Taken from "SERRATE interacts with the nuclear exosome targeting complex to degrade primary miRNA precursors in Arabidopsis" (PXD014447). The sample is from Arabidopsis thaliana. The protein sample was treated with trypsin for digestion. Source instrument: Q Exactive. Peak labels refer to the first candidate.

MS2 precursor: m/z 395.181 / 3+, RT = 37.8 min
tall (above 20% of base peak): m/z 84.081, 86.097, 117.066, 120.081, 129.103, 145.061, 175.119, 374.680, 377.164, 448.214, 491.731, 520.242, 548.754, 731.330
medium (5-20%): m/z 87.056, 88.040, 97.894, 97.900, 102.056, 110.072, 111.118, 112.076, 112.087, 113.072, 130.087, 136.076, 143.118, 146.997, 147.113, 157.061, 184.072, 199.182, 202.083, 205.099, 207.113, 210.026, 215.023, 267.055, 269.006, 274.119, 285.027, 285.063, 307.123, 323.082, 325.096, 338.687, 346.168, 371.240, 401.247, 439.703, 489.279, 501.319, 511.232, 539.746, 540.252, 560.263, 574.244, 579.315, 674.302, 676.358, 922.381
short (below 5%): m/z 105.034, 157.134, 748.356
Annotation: [(175.119, "y1"), (346.168, "y6++"), (748.356, "y7"), (374.680, "y7++"), (448.214, "y8++"), (491.731, "y9++"), (520.242, "y10++"), (548.754, "y11++"), (145.061, "b2"), (202.083, "b3"), (560.263, "y4-NH3"), (674.302, "y6-NH3"), (731.330, "y7-NH3"), (439.703, "y8-NH3++"), (511.232, "y10-H2O++"), (539.746, "y11-H2O++"), (184.072, "b3-H2O"), (117.066, "a2"), (205.099, "FG internal"), (88.040, "immonium D"), (112.087, "immonium R-NH3"), (120.081, "immonium F"), (540.252, "y11-H2O++ iso1")]
Likeliest peptide: SGGSFGGGMRDR (very high, 99%)
Mods: none; Monoisotopic mass: 1182.5200 Da; Bonds covered: 7 of 11; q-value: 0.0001; Observed mass: 1182.521 Da